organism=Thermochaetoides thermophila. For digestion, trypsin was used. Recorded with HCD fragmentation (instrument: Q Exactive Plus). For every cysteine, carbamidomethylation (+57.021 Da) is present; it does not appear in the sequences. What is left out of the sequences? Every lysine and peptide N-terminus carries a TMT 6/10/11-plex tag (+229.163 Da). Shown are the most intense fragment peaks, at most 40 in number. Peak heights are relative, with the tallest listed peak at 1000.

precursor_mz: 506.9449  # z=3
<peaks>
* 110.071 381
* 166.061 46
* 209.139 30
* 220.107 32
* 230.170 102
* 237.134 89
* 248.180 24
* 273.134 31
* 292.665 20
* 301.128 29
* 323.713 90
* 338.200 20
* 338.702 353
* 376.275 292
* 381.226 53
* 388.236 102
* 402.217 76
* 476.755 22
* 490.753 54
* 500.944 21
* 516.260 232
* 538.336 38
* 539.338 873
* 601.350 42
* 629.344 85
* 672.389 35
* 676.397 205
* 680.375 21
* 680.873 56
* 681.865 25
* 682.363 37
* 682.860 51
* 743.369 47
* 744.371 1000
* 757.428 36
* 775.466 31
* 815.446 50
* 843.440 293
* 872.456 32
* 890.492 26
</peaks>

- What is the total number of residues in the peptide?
  Its length is 9 residues.

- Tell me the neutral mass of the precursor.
  That works out to 1517.813 Da: (m/z − 1.00728) × 3.

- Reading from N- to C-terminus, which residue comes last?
  The residue is lysine (K).

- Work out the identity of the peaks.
  m/z 110.071: immonium H
m/z 209.139: int. VH-CO
m/z 230.170: cleaved tag
m/z 237.134: int. VH
m/z 273.134: int. HY-CO
m/z 301.128: int. HY
m/z 338.702: y3^2
m/z 376.275: y1
m/z 388.236: y4^2
m/z 402.217: b2
m/z 490.753: b7^2
m/z 500.944: p-H2O^3
m/z 516.260: b3
m/z 539.338: y2
m/z 601.350: a4
m/z 629.344: b4
m/z 676.397: y3
m/z 744.371: b5
m/z 775.466: y4
m/z 815.446: a6
m/z 843.440: b6
m/z 890.492: y5

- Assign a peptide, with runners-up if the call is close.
  1. GDNIDVHYK 90%

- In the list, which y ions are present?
  y1, y2, y3, y4 and y5.

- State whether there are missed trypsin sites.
  Missed sites: 0.

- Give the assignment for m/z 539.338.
  m/z 539.338 is assigned as y2, that is, the last 2 residues (YK), charge 1+.

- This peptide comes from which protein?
  peptidylprolyl isomerase (CTHT_0068320, G0SH14, Chaetomium thermophilum), residues 26 to 34.